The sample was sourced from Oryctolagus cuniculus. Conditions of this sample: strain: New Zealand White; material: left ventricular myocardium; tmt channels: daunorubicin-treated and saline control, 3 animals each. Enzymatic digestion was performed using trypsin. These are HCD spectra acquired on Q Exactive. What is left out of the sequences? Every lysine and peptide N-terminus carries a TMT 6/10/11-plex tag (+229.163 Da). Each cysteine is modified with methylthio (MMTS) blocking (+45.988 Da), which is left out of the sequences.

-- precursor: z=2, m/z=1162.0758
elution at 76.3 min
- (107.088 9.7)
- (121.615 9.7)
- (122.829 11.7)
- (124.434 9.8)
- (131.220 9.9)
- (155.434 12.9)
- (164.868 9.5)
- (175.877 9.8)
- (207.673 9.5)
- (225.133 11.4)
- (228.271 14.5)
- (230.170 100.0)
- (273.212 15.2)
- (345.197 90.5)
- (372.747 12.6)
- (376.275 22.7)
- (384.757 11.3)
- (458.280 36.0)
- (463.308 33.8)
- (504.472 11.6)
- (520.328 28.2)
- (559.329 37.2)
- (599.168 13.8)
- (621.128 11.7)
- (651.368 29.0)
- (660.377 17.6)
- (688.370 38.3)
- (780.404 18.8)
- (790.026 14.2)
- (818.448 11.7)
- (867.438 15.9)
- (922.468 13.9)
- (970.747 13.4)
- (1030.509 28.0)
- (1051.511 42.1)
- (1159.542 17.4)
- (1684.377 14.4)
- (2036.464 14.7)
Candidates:
* DLTEFSELEYSEMGSK, 0.99
Modified residues: only the fixed ones | Precursor mass error: +1.2 ppm | Explained intensity: 68% | Backbone bonds with an ion: 14 of 15 | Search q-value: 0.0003 | Taxon: Oryctolagus cuniculus | Precursor neutral mass: 2322.137 Da
Matched peaks: 230.170 is tag ion | 345.197 is b(1)+ | 1051.511 is b(7)+ | 688.370 is b(4)+ | 559.329 is b(3)+ | 458.280 is b(2)+ | 463.308 is y(2)+ | 651.368 is y(4)+ | 520.328 is y(3)+ | 1030.509 is y(7)+ | 376.275 is y(1)+ | 780.404 is y(5)+ | 660.377 is a(4)+ | 1159.542 is y(8)+ | 867.438 is y(6)+ | 922.468 is b(6)+